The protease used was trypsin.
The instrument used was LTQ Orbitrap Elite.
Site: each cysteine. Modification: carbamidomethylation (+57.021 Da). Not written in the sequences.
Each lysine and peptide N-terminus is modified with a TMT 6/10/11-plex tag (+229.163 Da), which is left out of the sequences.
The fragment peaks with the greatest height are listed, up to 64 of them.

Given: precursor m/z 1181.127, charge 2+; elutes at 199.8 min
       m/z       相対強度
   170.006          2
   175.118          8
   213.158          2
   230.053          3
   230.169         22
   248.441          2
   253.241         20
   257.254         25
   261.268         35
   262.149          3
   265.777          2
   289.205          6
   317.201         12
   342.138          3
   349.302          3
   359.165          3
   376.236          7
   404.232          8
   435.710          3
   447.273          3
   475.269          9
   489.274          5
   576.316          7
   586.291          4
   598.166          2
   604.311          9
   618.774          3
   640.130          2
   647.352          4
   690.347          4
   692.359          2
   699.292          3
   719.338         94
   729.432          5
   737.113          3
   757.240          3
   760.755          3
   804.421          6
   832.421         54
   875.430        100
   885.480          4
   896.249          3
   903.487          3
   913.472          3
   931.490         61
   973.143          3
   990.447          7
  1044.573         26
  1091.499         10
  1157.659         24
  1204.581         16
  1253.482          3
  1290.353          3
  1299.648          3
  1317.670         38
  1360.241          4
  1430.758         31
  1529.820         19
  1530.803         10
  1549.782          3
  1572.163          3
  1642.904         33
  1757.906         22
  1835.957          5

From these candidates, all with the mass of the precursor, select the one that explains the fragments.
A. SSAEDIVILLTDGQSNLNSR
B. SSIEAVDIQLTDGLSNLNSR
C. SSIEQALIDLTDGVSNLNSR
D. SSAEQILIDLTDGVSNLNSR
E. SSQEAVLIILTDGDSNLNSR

The answer is SSAEDIVILLTDGQSNLNSR, option A.

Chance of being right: 0.99
Peak annotations:
175.118,y1
262.149,y2
489.274,y4
690.347,y6
875.430,y8
990.447,y9
1091.499,y10
1204.581,y11
1317.670,y12
1430.758,y13
1529.820,y14
1642.904,y15
317.201,b1
404.232,b2
475.269,b3
604.311,b4
719.338,b5
832.421,b6
931.490,b7
1044.573,b8
1157.659,b9
359.165,y3-NH3
586.291,y5-NH3
1299.648,y12-H2O
913.472,b7-H2O
289.205,a1
376.236,a2
447.273,a3
576.316,a4
804.421,a6
213.158,int. IV
230.169,cleaved tag